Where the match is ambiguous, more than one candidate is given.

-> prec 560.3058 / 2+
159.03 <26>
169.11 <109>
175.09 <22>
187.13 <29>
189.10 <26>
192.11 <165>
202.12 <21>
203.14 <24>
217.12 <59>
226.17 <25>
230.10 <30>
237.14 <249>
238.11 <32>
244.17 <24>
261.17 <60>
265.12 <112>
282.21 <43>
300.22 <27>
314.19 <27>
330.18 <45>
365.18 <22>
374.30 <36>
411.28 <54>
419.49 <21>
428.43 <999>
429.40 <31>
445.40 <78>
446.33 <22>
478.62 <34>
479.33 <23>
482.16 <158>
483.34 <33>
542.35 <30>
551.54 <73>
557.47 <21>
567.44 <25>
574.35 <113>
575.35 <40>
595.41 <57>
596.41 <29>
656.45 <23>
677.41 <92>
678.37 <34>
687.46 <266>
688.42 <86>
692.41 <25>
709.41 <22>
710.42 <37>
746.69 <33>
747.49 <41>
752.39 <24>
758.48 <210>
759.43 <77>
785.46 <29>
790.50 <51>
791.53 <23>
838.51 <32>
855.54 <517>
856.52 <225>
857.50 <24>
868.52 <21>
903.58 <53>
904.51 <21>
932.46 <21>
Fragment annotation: 261.17 (y2), 374.30 (y3), 445.40 (y4), 574.35 (y5), 687.46 (y6), 758.48 (y7), 855.54 (y8), 428.43 (y8++), 265.12 (b2), 244.17 (y2-NH3), 838.51 (y8-NH3), 237.14 (a2), 446.33 (y4 iso1), 575.35 (y5 iso1), 688.42 (y6 iso1), 759.43 (y7 iso1), 856.52 (y8 iso1)
ID: YTPAIEALNK (99%)
Elemental formula: C51H82N12O16
Calculated mass: 1118.5972 Da
Mass error: -0.1 ppm
Matched intensity: 62%
Observed mass: 1118.597 Da
Stretches of unproven order: Y1-T2, N9-K10

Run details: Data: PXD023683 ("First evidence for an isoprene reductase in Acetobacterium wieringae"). Cleavage enzyme: trypsin. The fragmentation method was HCD, and the measurements were made on Orbitrap Fusion Lumos. The fragment scans are low resolution (about ±0.5 m/z).